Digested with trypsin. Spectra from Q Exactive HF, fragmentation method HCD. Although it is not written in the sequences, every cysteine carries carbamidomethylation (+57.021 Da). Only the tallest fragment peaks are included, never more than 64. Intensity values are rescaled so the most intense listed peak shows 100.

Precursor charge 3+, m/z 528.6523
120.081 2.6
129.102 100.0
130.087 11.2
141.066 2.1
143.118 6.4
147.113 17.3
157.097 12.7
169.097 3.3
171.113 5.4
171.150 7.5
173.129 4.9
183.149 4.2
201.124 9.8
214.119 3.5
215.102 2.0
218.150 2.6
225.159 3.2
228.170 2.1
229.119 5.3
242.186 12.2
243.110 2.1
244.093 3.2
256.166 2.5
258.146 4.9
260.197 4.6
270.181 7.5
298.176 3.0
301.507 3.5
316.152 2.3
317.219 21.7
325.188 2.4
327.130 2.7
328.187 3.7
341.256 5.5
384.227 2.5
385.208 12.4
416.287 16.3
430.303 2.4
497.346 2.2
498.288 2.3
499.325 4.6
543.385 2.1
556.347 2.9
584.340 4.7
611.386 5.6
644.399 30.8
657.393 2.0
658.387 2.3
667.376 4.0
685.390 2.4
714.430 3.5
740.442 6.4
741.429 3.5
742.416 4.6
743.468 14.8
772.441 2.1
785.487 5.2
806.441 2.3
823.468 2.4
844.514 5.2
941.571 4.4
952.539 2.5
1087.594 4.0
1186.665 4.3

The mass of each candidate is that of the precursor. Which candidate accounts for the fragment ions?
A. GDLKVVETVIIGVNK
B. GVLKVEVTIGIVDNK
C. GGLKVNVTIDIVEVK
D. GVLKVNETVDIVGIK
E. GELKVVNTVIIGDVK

D, namely GVLKVNETVDIVGIK. b and y ions with a match: 1 for A, 7 for B, 1 for C, 14 for D and 5 for E.

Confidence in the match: 99%
Interpreted peaks: 129.102 a2, 130.087 y1-NH3, 143.118 int(GI-CO), 147.113 y1, 157.097 b2, 171.113 int(GI), 173.129 int(TV-CO), 201.124 int(TV), 214.119 int(VN), 215.102 int(VD), 228.170 int(KV), 229.119 int(DI), 242.186 a3, 244.093 int(NE), 260.197 y2, 270.181 b3, 316.152 int(TVD), 317.219 y3, 328.187 int(VDI), 341.256 int(VLK), 385.208 int(DIVG), 416.287 y4, 497.346 b5, 611.386 b6, 644.399 y6, 714.430 y13++, 743.468 y7, 823.468 b8-H2O, 844.514 y8, 1087.594 y10, 1186.665 y11